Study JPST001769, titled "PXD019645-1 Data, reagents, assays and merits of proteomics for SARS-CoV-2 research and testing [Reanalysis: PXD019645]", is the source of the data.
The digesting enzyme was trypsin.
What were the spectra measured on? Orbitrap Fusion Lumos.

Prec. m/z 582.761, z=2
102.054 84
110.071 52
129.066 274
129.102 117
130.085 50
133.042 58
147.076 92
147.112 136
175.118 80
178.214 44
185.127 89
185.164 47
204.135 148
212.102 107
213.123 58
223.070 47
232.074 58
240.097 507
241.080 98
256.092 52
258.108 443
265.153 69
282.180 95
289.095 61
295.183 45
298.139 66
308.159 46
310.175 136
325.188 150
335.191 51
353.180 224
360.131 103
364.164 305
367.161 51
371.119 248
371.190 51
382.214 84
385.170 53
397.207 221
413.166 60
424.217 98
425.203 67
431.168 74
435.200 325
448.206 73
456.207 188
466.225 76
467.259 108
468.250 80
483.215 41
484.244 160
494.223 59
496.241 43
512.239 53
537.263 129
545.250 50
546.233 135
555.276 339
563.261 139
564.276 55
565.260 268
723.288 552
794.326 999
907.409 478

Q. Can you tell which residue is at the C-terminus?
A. K = lysine.

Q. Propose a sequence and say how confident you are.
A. {"EQIAC[+57.0215]QAC[+57.0215]GK": "99%"}

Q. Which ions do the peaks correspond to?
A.
mz,ion
147.11,y1
204.14,y2
364.16,y3
435.20,y4
563.26,y5
723.29,y6
794.33,y7
907.41,y8
258.11,b2
371.19,b3
129.10,y1-H2O
130.09,y1-NH3
546.23,y5-NH3
240.10,b2-H2O
241.08,b2-NH3
353.18,b3-H2O
424.22,b4-H2O
425.20,b4-NH3
102.05,a1
185.13,int(IA)
232.07,int(AC[+57.0215])
289.10,int(C[+57.0215]Q)
360.13,int(AC[+57.0215]Q)
431.17,int(AC[+57.0215]QA)
133.04,immonium C(cam)

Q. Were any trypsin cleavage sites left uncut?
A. None.

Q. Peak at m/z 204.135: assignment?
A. The ion at m/z 204.135 is y2, corresponding to the last 2 residues (GK), charge 1+.

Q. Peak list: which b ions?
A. b2 and b3.